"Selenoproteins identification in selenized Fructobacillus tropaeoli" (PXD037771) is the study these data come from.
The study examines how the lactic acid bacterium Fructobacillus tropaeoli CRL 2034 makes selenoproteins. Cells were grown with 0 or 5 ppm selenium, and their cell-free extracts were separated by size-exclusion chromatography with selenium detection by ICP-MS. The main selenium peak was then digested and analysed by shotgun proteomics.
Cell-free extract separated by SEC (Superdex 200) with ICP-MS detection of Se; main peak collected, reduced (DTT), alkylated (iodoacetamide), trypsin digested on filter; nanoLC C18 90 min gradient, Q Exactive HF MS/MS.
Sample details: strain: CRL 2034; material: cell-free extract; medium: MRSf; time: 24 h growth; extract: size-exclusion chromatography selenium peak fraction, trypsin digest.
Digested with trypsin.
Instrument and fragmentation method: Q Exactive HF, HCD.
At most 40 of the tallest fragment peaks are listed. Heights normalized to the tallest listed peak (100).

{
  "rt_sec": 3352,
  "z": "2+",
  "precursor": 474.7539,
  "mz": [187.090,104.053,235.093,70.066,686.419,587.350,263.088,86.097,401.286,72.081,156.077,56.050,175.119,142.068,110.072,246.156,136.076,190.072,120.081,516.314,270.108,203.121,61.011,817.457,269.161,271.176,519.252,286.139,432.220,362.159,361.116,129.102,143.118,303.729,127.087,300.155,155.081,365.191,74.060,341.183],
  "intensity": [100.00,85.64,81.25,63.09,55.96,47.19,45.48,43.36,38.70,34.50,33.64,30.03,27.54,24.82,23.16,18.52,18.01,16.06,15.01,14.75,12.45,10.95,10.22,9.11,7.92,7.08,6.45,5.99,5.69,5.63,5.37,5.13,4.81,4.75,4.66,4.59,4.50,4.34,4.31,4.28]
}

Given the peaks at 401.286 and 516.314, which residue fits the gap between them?
A residue mass of 115.027, that of aspartate (D), matches the observed gap of 115.028.

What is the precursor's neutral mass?
The expression (m/z − 1.00728) × 2 evaluates to 947.493 Da.

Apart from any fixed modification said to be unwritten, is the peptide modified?
No modification to report.

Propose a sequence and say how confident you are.
- MMVADLLR, secure, 99%

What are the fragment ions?
* 175.119 = y1
* 401.286 = y3
* 516.314 = y4
* 587.350 = y5
* 686.419 = y6
* 817.457 = y7
* 263.088 = b2
* 362.159 = b3
* 271.176 = y2-NH3
* 235.093 = a2
* 286.139 = int(VAD)
* 300.155 = int(ADL)
* 72.081 = Imm-V
* 86.097 = Imm-L/I
* 104.053 = Imm-M

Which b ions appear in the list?
b2 and b3.

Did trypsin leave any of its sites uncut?
There are none.

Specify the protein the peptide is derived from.
Lysophospholipase L1 or related esterase. Includes spore coat protein LipC/YcsK (TesA) (R53137_KAKDMLNK_00198, A0ABN9YMK5), residues 1 to 8; it is shared, with other genes numbering 1.